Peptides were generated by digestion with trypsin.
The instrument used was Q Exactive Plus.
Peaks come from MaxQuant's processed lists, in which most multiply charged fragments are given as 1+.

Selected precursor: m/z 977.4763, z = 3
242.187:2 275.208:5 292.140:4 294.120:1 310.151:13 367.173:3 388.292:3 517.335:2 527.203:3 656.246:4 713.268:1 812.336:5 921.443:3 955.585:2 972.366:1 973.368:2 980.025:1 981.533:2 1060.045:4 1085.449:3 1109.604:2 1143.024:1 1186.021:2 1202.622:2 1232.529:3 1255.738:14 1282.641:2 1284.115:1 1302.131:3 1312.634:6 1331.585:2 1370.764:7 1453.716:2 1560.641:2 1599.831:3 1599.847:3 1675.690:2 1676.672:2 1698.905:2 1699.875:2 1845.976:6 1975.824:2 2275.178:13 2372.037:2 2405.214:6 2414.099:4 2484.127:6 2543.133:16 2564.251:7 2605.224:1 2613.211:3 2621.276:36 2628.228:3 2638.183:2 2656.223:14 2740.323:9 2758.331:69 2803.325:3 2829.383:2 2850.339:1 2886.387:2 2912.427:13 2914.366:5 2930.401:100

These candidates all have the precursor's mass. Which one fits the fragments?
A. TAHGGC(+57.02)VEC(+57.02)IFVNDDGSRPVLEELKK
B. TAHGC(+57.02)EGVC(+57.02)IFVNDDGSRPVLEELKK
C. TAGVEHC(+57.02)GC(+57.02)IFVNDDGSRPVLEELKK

B, i.e. TAHGC(+57.02)EGVC(+57.02)IFVNDDGSRPVLEELKK. b and y ions with a match: 30 for A, 34 for B and 25 for C.

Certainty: confident
Peak assignments: {"internal LK": 242.187, "y2": 275.208, "b3-H2O": 292.140, "b3": 310.151, "b4": 367.173, "y3": 388.292, "y4": 517.335, "b5": 527.203, "b6": 656.246, "b7": 713.268, "b8": 812.336, "y8": 955.585, "b9": 972.366, "b9 isotope": 973.368, "y17(2+)": 980.025, "y18(2+)": 1060.045, "b10": 1085.449, "b21(2+)": 1143.024, "y21(2+)": 1202.622, "b11": 1232.529, "y11": 1255.738, "y22(2+)": 1282.641, "y23-H2O(2+)": 1302.131, "b12": 1331.585, "y12": 1370.764, "y14": 1599.831, "b15": 1675.690, "y15": 1698.905, "y16": 1845.976, "b18": 1975.824, "y20": 2275.178, "b22": 2414.099, "b23": 2543.133, "y22": 2564.251, "y23": 2621.276, "a24": 2628.228, "b24-H2O": 2638.183, "b24": 2656.223, "y24-H2O": 2740.323, "y24": 2758.331, "y25": 2829.383, "parent": 2930.401}